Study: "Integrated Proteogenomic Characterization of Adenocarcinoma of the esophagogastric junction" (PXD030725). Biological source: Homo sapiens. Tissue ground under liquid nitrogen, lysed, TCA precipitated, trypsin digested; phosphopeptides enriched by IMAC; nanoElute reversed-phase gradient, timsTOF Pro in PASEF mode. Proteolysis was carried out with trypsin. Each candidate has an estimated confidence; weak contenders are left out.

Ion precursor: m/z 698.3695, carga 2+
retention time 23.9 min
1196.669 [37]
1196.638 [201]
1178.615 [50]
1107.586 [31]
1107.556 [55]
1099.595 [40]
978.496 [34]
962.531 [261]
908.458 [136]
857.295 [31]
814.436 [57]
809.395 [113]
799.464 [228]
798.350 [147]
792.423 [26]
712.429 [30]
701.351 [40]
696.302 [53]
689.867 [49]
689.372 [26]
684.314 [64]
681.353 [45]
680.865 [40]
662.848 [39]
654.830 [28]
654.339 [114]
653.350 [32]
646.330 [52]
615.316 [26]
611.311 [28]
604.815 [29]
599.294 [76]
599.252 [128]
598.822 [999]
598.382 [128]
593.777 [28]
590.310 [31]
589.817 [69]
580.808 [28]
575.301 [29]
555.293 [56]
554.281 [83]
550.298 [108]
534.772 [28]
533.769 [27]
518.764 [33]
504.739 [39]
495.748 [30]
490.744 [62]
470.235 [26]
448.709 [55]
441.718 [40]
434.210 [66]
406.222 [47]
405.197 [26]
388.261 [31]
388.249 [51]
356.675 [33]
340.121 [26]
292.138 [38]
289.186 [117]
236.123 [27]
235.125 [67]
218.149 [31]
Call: AQPHYSNPLVAAK
Confidence: near certain
Next best: none
Modifications: none
Chemical formula: C63H98N18O18
Calculated mass: 1394.7306 Da
Mass error: -4.4 ppm
Explained intensity: 67%
Source protein: Potassium-transporting ATPase subunit beta (ATP4B, P51164)
Protein's organism: Homo sapiens
Order taken from the database: P8-L9, A12-K13
Fragment assignments:
218.15 → y2
289.19 → y3
388.26 → y4
598.38 → y6
712.43 → y7
799.46 → y8
962.53 → y9
1099.60 → y10
550.30 → y10^2
1196.64 → y11
598.82 → y11^2
662.85 → y12^2
434.21 → b4
684.31 → b6
798.35 → b7
504.74 → b9^2
1107.56 → b10
554.28 → b10^2
1178.62 → b11
589.82 → y11-18^2
590.31 → y11-17^2
654.34 → y12-17^2
495.75 → b9-18^2
689.37 → precursor-18^2
689.87 → precursor-17^2
599.25 → internal PHYSN
696.30 → internal PHYSNP